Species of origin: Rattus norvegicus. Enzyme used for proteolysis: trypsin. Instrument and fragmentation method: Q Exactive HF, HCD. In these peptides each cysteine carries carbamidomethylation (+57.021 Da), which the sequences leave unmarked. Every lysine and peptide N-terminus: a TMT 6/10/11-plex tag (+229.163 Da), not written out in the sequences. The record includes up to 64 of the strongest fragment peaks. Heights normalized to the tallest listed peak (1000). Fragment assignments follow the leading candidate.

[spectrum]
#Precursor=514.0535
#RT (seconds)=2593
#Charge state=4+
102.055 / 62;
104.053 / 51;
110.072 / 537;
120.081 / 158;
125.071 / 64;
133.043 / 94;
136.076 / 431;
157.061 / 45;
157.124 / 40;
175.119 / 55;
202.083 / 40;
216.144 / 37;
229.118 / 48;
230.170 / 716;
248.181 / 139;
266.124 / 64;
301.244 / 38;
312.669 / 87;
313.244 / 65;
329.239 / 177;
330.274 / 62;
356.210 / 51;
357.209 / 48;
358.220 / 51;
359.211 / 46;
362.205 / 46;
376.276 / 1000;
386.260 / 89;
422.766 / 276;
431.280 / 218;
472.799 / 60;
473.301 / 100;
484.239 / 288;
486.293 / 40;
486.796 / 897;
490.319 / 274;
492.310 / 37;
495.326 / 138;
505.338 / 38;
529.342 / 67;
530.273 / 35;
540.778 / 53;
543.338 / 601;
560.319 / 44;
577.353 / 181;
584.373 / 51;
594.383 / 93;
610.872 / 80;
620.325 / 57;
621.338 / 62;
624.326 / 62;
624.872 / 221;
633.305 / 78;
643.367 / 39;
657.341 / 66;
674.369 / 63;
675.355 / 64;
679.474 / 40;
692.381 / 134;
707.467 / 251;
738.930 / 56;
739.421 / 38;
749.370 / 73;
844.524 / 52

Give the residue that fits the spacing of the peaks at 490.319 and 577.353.
Here the gap is 87.034, a match for serine (S) with its residue mass of 87.032.

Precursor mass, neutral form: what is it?
2052.185 Da, obtained as 4 × (m/z − 1.00728).

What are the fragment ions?
376.276: y1+ +K, 490.319: y2+ +N, 577.353: y3+ +S, 692.381: y4+ +D, 329.239: b1+ +V, 594.383: b4+ +PPA, 707.467: b5+ +I, 844.524: b6+ +H, 422.766: b6++, 486.796: b7++ +Q, 543.338: b8++ +L, 624.872: b9++ +Y, 738.930: b11++ +LD, 674.369: y4-H2O+, 675.355: y4-NH3+, 505.338: b3-H2O+, 301.244: a1+, 679.474: a5+, 202.083: int(SN), 229.118: int(LD), 266.124: int(HQ), 110.072: H immonium, 136.076: Y immonium, 230.170: intact tag

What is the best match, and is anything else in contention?
#1 VPPAIHQLYLDSNK (99%)